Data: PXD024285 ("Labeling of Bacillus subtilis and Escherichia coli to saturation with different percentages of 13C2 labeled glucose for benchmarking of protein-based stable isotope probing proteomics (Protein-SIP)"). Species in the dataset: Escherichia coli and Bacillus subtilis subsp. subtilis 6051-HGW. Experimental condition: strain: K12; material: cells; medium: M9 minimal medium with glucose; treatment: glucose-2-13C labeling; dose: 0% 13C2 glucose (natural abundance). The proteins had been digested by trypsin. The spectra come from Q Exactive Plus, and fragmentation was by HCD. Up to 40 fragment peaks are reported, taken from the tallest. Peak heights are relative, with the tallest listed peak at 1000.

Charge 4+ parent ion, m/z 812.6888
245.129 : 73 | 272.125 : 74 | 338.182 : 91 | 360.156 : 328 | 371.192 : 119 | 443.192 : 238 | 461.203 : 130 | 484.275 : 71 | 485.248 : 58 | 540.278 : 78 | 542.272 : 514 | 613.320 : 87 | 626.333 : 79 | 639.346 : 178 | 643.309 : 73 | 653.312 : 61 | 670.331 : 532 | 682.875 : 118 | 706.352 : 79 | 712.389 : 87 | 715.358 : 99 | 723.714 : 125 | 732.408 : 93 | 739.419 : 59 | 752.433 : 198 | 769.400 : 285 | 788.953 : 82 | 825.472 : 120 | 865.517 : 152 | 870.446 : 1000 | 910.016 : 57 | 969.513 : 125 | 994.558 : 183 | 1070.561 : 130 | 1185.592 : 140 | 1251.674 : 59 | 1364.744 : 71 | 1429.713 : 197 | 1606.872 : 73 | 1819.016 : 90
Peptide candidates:
- VIN[+0.9840]GVVELPKDQAVLIEPFDTVTVQGFYR (90%)
Mods: deamidation on N3
Calculated mass: 3246.7176 Da
Precursor error: +2.6 ppm
Backbone bonds with an ion: 16 of 28
Residues the ladder does not order: V1-V5, V6-E7, P9-A13, I16-E17, P18-F19, Y28-R29
Peaks accounted for: y_2+ = 338.18, y_3+ = 485.25, y_4+ = 542.27, y_5+ = 670.33, y_6+ = 769.40, y_7+ = 870.45, y_8+ = 969.51, y_9+ = 1070.56, y_10+ = 1185.59, y_12+ = 1429.71, y_12++ = 715.36, b_5+ = 484.28, b_7+ = 712.39, b_8+ = 825.47, b_13+ = 1364.74, b_13++ = 682.88, b_14++ = 732.41, b_15++ = 788.95, b_17+ = 1819.02, b_17++ = 910.02, y_12-H2O++ = 706.35, int PF = 245.13, int N[+0.9840]GV = 272.13, int PFD = 360.16, int N[+0.9840]GVV = 371.19, int PFDT = 461.20, int PKDQA = 540.28, int PKDQAV = 639.35